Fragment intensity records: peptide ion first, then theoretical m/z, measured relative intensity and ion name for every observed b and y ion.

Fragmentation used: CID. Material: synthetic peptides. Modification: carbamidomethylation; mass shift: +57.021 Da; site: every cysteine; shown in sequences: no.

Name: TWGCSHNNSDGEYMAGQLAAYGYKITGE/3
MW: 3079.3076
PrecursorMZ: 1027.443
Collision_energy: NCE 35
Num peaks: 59
288.134 2 b2
306.130 8 y3
345.156 2 b3
365.142 2 b6++
384.200 1 y7++
419.214 10 y4
422.164 1 b7++
479.185 2 b8++
501.251 3 y9++
505.186 1 b4
536.769 3 y10++
547.309 21 y5
580.215 2 b10++
592.218 2 b5
593.311 4 y11++
608.725 2 b11++
657.340 5 y12++
673.247 7 b12++
685.851 4 y13++
710.372 24 y6
721.370 5 y14++
729.277 5 b6
754.778 9 b13++
767.393 100 y7
786.890 7 y15++
820.299 15 b14++
843.320 11 b7
855.817 22 b15++
868.422 15 y16++
930.457 89 y8
932.943 17 y17++
948.357 46 b17++
957.363 10 b8
1001.494 73 y9
1018.967 25 y19++
1044.395 6 b9
1062.483 6 y20++
1072.531 59 y10
1119.505 5 y21++
1159.422 16 b10
1185.615 37 y11
1185.979 37 b22++
1245.056 9 y23++
1288.572 5 y24++
1313.674 10 y12
1345.486 15 b12
1368.587 6 y25++
1370.695 21 y13
1397.098 7 y26++
1441.732 13 y14
1490.137 1 y27++
1508.550 8 b13
1572.773 6 y15
1710.627 4 b15
1735.836 2 y16
1767.649 1 b16
1864.879 1 y17
1895.707 1 b17
1921.900 1 y18

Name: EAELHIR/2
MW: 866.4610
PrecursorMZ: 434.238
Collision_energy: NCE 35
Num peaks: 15
175.119 1 y1
201.087 1 b2
269.677 1 y4++
288.203 2 y2
330.130 1 b3
334.198 1 y5++
347.182 1 b6++
369.716 1 y6++
425.262 100 y3
443.214 1 b4
538.346 2 y4
580.273 1 b5
667.389 2 y5
693.357 1 b6
738.426 1 y6

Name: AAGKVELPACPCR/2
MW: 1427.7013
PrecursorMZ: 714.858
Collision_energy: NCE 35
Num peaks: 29
328.198 6 b4
335.150 1 y2
335.200 1 b7++
380.665 1 y6++
419.245 1 b9++
427.266 17 b5
432.202 10 y3
437.207 1 y7++
499.260 2 b10++
551.263 2 y9++
556.309 13 b6
592.233 5 y4
615.310 6 y10++
643.821 12 y11++
663.270 3 y5
669.393 52 b7
679.339 3 y12++
760.323 100 y6
766.446 1 b8
837.483 2 b9
873.407 29 y7
997.514 9 b10
1002.450 48 y8
1094.566 1 b11
1101.518 31 y9
1229.613 1 y10
1254.597 2 b12
1286.634 1 y11
1357.672 1 y12

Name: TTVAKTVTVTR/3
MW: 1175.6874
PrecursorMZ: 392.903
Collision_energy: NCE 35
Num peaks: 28
138.587 1 y2++
175.119 10 y1
188.121 1 y3++
203.103 16 b2
238.645 4 y4++
251.155 1 b5++
276.167 4 y2
288.179 1 y5++
302.171 2 b3
338.703 1 y6++
351.213 3 b7++
375.235 15 y3
401.737 1 b8++
402.751 3 y7++
438.269 23 y8++
451.271 1 b9++
476.283 10 y4
487.803 100 y9++
501.303 1 b5
538.327 8 y10++
575.351 1 y5
602.351 1 b6
676.399 2 y6
701.419 1 b7
802.467 1 b8
804.494 1 y7
875.531 1 y8
901.535 1 b9